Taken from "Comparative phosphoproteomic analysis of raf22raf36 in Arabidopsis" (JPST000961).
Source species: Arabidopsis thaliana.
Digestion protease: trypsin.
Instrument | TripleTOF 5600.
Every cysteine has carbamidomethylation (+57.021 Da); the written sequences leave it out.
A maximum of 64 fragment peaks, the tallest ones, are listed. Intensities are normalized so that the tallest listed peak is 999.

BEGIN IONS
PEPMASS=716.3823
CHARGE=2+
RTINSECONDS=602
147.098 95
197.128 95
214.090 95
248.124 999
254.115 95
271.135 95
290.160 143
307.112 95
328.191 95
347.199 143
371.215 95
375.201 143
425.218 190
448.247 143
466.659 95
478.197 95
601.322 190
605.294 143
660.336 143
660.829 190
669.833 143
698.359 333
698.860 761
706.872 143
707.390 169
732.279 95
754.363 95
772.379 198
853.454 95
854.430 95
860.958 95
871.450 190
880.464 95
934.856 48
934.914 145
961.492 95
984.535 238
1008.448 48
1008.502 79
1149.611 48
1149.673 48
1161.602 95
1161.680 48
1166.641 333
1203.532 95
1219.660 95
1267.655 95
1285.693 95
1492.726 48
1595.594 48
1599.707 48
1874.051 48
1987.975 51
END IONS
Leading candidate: NGVTATDLVLTVTQ
Reliability: 0.90
Explained intensity: 41%
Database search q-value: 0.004
Precursor neutral mass: 1430.750 Da
Order not fixed by the main ion series: N1-V3, T4-L8
Ion assignments: 248.124 = y2, 347.199 = y3, 448.247 = y4, 271.135 = b3, 772.379 = b8, 871.450 = b9, 984.535 = b10, 1285.693 = b13, 254.115 = b3-NH3, 425.218 = b5-H2O, 754.363 = b8-H2O, 853.454 = b9-H2O, 854.430 = b9-NH3, 1166.641 = b12-H2O, 707.390 = p-H2O^2